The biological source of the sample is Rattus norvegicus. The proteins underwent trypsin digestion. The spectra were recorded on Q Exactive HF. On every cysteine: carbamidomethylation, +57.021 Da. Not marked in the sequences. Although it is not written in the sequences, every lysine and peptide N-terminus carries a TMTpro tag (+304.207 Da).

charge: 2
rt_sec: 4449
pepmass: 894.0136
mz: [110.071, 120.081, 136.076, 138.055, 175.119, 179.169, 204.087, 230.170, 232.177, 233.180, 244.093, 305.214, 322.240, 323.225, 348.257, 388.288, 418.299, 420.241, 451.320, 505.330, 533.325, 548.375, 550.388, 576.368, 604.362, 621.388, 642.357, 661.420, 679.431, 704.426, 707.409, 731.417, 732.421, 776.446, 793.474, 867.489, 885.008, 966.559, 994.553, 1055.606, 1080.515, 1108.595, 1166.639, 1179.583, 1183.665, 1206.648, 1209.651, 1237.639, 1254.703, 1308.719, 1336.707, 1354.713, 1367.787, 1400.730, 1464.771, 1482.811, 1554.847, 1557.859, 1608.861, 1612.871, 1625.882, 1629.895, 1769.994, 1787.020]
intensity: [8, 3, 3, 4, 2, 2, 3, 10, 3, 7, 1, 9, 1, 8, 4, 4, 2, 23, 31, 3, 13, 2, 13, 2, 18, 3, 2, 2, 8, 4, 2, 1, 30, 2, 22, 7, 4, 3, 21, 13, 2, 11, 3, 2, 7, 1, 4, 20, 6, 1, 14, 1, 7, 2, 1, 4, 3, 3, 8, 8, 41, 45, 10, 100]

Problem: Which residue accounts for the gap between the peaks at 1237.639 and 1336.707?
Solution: They sit 99.068 apart, and that matches valine (V) (residue mass 99.068).

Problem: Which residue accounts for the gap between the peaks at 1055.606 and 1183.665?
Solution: Gap: 128.059 | Match: glutamine (Q) | Residue mass: 128.059

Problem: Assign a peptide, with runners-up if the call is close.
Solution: DLAQYVNEVK - near certain, 99%

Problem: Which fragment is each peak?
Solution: p 1787.020, y1 451.320, b4 732.421, b1 420.241, y4 793.474, b6 994.553, b8 1237.639, b3 604.362, b9 1336.707, y6 1055.606, b2 533.325, y2 550.388, b7 1108.595, cleaved tag 305.214, y3 679.431, y7 1183.665, y9 1367.787, y8 1254.703, a8 1209.651, a4 704.426, p-H2O++ 885.008, Y immonium 136.076, y7-NH3 1166.639, a2 505.330, a6 966.559, a3 576.368, y3-H2O 661.420, y4-NH3 776.446, int NE 244.093, a9 1308.719

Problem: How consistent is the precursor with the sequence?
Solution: Error in ppm: +0.3 (calculated m/z 894.0134).

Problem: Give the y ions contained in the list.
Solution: y1, y2, y3, y4, y6, y7, y8 and y9.